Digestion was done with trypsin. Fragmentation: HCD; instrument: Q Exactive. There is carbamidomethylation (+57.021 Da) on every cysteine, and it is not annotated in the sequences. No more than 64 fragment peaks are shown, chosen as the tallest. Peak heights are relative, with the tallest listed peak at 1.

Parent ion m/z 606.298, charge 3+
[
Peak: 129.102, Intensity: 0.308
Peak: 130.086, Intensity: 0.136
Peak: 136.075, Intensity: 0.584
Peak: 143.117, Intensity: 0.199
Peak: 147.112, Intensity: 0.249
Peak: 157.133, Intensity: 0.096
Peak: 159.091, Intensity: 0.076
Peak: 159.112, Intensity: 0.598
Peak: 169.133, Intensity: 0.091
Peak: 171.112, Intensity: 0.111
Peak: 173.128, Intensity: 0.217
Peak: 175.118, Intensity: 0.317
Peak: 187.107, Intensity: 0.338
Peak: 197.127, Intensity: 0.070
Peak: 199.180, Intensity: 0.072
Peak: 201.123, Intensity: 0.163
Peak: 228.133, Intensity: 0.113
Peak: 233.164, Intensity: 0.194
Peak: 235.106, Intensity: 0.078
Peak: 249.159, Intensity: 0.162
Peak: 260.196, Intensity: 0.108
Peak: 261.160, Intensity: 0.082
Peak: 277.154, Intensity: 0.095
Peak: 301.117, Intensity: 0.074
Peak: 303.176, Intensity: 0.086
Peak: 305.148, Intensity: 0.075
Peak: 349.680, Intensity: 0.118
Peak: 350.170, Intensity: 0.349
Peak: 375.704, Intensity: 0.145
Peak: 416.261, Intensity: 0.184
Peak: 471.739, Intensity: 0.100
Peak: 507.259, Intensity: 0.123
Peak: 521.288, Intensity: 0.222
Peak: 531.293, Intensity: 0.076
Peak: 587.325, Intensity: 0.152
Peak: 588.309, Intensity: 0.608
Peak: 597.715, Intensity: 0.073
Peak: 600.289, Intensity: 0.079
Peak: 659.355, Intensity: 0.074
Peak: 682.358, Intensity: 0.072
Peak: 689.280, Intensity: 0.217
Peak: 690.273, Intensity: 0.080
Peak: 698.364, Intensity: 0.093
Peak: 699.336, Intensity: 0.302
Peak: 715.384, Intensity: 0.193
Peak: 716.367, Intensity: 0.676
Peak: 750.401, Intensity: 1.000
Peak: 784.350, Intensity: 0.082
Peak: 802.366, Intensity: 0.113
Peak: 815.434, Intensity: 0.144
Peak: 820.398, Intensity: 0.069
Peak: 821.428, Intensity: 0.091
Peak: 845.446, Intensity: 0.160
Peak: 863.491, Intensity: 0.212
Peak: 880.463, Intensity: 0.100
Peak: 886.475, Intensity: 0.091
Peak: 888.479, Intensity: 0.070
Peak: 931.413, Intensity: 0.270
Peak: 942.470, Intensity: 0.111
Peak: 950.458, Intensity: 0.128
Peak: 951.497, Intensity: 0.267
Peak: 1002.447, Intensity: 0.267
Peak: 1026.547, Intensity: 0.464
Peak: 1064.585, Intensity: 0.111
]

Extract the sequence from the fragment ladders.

Precursor m/z = 606.298, charge = 3+, neutral mass = 1815.872 Da.

y ions, from the C-terminus, starting at water plus a proton (19.018):
y1 175.118: +156.100 = R
y2 303.176: +128.058 = Q
y3 416.261: +113.085 = L/I
y4 531.293: +115.032 = a mass that would fit D
y5 588.309: +57.016 = G
y6 716.367: +128.058 = Q
y7 815.434: +99.067 = V
y8 886.475: +71.041 = A
From the end of the y ladder to the whole peptide (MH+): 930.40 = a gap, left open

b series, reading in from the N-terminus, initial value a proton (1.007):
b(n) 689.280: +688.273 = a gap, left open
b(n) 802.366: +113.086 = L/I
b(n) 931.413: +129.047 = E
b(n) 1002.447: +71.034 = A

Sequence with mass gaps: <688.273>LEAVQG<115.032>LQR. Read L as L or I.

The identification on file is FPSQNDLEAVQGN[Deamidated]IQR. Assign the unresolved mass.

- FPSQND: calculated 688.282, observed 688.273
- N[Deamidated]: calculated 115.027, observed 115.032
Peptide mass: 1815.875 Da (calculated).

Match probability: 0.98
Marked peaks: 175.118 is y1, 303.176 is y2, 350.170 is y6-NH3^2+, 416.261 is y3, 531.293 is y4, 588.309 is y5, 600.289 is precursor-H2O^3+, 689.280 is b6, 699.336 is y6-NH3, 716.367 is y6, 784.350 is b7-H2O, 802.366 is b7, 815.434 is y7, 886.475 is y8, 931.413 is b8, 1002.447 is b9